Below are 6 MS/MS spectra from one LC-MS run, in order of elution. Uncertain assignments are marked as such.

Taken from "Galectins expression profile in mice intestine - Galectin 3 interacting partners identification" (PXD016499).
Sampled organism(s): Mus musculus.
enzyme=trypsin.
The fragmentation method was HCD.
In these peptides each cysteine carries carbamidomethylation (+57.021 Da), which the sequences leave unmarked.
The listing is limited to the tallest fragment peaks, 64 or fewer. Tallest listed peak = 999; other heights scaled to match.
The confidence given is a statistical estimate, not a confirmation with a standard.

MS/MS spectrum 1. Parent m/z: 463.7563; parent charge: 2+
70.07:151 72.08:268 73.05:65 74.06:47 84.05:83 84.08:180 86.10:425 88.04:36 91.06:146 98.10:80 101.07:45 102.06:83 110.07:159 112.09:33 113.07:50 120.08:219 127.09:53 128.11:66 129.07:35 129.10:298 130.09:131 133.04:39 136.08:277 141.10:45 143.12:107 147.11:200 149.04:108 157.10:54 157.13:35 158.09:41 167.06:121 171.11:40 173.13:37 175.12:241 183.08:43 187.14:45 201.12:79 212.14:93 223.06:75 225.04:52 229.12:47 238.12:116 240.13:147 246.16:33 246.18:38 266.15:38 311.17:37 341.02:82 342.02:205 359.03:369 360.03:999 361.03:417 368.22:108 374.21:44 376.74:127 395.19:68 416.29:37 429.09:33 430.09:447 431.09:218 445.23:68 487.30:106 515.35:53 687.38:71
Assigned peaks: y1 +R = 175.12 | y2 +A = 246.16 | y3 +Q = 374.21 | y4 +L = 487.30 | y6 +AE = 687.38 | b2 +(+26.02)-VN = 240.13 | b3 +A = 311.17 | y1-NH3 = 158.09 | a1 = 98.10 | a2 = 212.14 | immonium V = 72.08 | immonium E-H2O = 84.05 | immonium L/I = 86.10 | immonium Q = 101.07 | immonium E = 102.06 | immonium R-NH3 = 112.09
Top candidate: (+26.02)-VNAELQAR
Probability correct: 75%
Next best: other [25%]

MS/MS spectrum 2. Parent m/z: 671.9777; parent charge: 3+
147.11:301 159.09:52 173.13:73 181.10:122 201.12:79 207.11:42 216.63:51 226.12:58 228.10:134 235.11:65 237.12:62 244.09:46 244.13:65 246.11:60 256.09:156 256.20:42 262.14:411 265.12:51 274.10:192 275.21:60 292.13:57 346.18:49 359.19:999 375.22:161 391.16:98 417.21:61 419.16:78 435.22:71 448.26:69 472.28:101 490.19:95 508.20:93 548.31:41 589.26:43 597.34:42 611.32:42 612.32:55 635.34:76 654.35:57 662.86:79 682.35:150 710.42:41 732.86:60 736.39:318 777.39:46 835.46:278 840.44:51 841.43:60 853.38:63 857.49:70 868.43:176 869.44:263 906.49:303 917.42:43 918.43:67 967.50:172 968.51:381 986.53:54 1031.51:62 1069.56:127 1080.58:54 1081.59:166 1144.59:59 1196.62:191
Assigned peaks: y1 +K = 147.11 | y2 +K = 275.21 | y11 2+ = 732.86 | b2 +YQ = 292.13 | b7 2+ = 490.19 | y14-NH3 2+ = 917.42
Top candidate: YQEEFEH(+15.99)FQQELDKK
Probability correct: 35%
Next best: other [65%]

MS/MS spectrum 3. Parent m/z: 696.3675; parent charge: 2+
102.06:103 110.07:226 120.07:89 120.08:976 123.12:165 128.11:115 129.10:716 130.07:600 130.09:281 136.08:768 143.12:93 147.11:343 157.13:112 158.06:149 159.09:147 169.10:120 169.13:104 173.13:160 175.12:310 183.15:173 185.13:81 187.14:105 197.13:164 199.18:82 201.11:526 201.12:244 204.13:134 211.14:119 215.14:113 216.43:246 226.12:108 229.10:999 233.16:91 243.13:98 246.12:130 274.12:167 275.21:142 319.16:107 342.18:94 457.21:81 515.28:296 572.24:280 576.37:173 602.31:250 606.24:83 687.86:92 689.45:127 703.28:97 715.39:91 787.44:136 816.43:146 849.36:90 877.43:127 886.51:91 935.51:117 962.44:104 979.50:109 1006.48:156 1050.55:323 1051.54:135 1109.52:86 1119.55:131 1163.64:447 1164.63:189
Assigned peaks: y1 +K = 147.11 | y2 +K = 275.21 | y5 +STL = 576.37 | y6 +I = 689.45 | y8 +DM = 935.51 | y9 +D = 1050.55 | y10 +L = 1163.64 | b1 +(+26.02)-M = 158.06 | b2 +A = 229.10 | b3 +L = 342.18 | b4 +D = 457.21 | b5 +D = 572.24 | b6 +M = 703.28 | y1-H2O = 129.10 | y1-NH3 = 130.09 | a1 = 130.07 | a2 = 201.11 | precursor-NH3 2+ = 687.86
Top candidate: (+26.02)-MALDDMISTLKK
Probability correct: 85%
Next best: other [15%]
Protein's organism: Mus musculus | Stretches of unproven order: S8-L10

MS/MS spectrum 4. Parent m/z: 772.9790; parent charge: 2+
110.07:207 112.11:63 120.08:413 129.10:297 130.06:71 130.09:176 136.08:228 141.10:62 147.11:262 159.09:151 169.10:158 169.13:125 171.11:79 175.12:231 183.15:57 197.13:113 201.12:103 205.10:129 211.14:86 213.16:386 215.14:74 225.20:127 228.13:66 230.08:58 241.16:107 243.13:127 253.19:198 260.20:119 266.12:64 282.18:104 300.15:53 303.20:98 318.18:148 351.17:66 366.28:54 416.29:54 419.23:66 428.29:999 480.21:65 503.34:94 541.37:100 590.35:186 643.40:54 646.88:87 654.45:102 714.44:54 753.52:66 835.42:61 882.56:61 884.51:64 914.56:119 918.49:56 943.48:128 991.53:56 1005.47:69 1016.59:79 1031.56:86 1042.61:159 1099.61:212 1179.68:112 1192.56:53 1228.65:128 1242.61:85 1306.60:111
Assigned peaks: y1 +K = 147.11 | y3 +GV = 303.20 | y4 +I = 416.29 | y7 +GGI = 643.40 | y8 +A = 714.44 | y10 +SL = 914.56 | y11 +Q = 1042.61 | y12 +H = 1179.68 | y12 2+ = 590.35 | y13 2+ +I = 646.88 | b2 +(+26.02)-LL = 253.19 | b3 +I = 366.28 | b4 +H = 503.34 | b10 = 1016.59 | y1-H2O = 129.10 | y1-NH3 = 130.09 | a1 = 112.11 | a2 = 225.20 | int. GGI = 228.13 | immonium H = 110.07
Top candidate: (+26.02)-LLIHQSLAGGIIGVK
Probability correct: 85%
Next best: other [15%]
Protein's organism: Mus musculus | Stretches of unproven order: L1-L2, S6-L7, G13-V14

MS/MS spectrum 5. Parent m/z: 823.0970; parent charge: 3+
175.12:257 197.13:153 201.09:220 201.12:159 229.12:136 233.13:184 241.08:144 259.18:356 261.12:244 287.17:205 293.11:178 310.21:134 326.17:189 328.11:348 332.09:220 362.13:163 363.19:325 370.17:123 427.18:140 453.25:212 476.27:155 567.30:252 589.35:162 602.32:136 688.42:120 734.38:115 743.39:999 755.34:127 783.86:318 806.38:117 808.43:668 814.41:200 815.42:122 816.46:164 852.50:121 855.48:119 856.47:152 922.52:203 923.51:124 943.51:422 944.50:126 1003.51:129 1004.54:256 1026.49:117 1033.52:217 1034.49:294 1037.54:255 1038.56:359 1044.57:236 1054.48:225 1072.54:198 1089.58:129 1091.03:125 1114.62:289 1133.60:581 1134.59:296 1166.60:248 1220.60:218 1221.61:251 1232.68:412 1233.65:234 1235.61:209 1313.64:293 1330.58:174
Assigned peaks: none made
Top candidate: no peptide assigned

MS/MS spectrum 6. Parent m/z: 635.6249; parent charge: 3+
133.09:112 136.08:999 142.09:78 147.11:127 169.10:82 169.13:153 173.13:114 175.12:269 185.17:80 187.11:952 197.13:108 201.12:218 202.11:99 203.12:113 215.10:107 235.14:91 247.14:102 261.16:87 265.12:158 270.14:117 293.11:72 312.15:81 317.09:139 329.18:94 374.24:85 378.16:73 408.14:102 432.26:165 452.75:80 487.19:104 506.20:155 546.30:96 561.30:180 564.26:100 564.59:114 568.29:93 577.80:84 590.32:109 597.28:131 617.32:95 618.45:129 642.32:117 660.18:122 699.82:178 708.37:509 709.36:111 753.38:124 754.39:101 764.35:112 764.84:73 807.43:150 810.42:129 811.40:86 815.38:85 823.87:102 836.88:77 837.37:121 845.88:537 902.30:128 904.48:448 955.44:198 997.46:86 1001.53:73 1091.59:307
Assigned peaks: y1 +R = 175.12 | y4 +TVG = 432.26 | y5 +E = 561.30 | y6 +F = 708.37 | y7 +V = 807.43 | y8 +P = 904.48 | y8 2+ = 452.75 | y11 2+ +E(+37.95)LV = 642.32 | y12 2+ +D = 699.82 | y13 2+ +E = 764.35 | y14 2+ +Y = 845.88 | y14 3+ = 564.26 | y15 3+ +V = 597.28 | b2 +DV = 215.10 | b3 +Y = 378.16 | b7 = 902.30 | y14-H2O 2+ = 836.88 | y14-NH3 2+ = 837.37 | a2 = 187.11 | int. VP-CO = 169.13 | int. TV-CO = 173.13 | int. VP = 197.13 | int. TV = 201.12 | int. VF = 247.14 | int. YE-CO = 265.12 | int. YE = 293.11 | int. YED = 408.14 | immonium Y = 136.08 | y14 3+ 13C = 564.59
Top candidate: DVYEDELVPVFETVGR, carrying a calcium ion in place of two protons (+37.947 Da) at an undetermined site
Probability correct: 90%
Protein's organism: Mus musculus